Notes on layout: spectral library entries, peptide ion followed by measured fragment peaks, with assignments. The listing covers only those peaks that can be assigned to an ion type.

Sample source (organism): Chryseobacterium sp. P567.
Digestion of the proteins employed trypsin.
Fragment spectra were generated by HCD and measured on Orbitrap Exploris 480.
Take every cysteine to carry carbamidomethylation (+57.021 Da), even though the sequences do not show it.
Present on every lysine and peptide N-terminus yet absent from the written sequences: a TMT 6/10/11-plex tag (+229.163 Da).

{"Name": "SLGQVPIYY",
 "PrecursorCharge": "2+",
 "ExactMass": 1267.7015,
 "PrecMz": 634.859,
 "peak_list": {"136.076": [999, "immonium Y"], "182.081": [84, "y1"], "230.170": [248, "tag ion"], "345.144": [200, "y2"], "430.285": [67, "b2"], "487.307": [111, "b3"], "587.371": [141, "a4"], "615.366": [906, "b4"], "686.439": [187, "a5"], "714.434": [857, "b5"], "811.487": [87, "b6"], "896.576": [66, "a7"], "924.571": [149, "b7"], "952.508": [88, "y8"]}}
Reliability: almost certain

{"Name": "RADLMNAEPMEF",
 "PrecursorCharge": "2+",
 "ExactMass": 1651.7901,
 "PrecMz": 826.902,
 "peak_list": {"120.081": [351, "immonium F"], "166.086": [127, "y1"], "187.071": [71, "AD internal"], "201.106": [443, "PM-CO internal"], "229.100": [443, "PM internal"], "230.170": [701, "tag ion"], "233.096": [73, "ME-CO internal"], "261.090": [275, "ME internal"], "277.118": [402, "y2-H2O"], "340.133": [71, "EPM-H2O internal"], "358.143": [393, "EPM internal"], "386.272": [81, "b1"], "457.245": [76, "b6-NH3 2+"], "465.755": [493, "b6 2+"], "501.275": [362, "b7 2+"], "523.222": [282, "y4"], "555.310": [73, "b3-NH3"], "565.795": [999, "b8 2+"], "572.335": [274, "b3"], "605.810": [69, "b9-NH3 2+"], "614.321": [885, "b9 2+"], "679.842": [130, "b10 2+"], "685.423": [88, "b4"], "744.361": [147, "b11 2+"], "799.441": [189, "b5-NH3"], "816.462": [73, "b5"], "913.477": [74, "b6-NH3"], "930.496": [241, "b6"], "973.546": [246, "a7"], "984.511": [80, "b7-NH3"], "1001.540": [147, "b7"], "1102.587": [904, "a8"], "1113.556": [97, "b8-NH3"], "1130.582": [972, "b8"]}}
Reliability: almost certain

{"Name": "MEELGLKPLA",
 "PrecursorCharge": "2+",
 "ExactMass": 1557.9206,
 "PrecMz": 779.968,
 "peak_list": {"183.149": [57, "PL-CO internal"], "211.144": [67, "PL internal"], "230.170": [720, "tag ion"], "300.191": [83, "y3"], "333.216": [83, "a1"], "361.211": [144, "b1"], "462.257": [54, "a2"], "490.253": [176, "b2"], "528.370": [80, "GLK internal"], "591.300": [70, "a3"], "619.295": [284, "b3"], "630.375": [999, "b7 2+"], "641.458": [38, "LGLK internal"], "657.449": [157, "y4"], "678.901": [72, "b8 2+"], "704.382": [54, "a4"], "732.380": [167, "b4"], "735.443": [234, "b9 2+"], "770.961": [96, "precursor-H2O 2+"], "771.454": [33, "precursor-NH3 2+"], "789.400": [233, "b5"], "827.553": [156, "y6"], "874.487": [61, "a6"], "902.484": [245, "b6"], "940.640": [91, "y7"], "1069.686": [65, "y8"], "1198.723": [79, "y9"], "1259.741": [72, "b7"]}}
Reliability: almost certain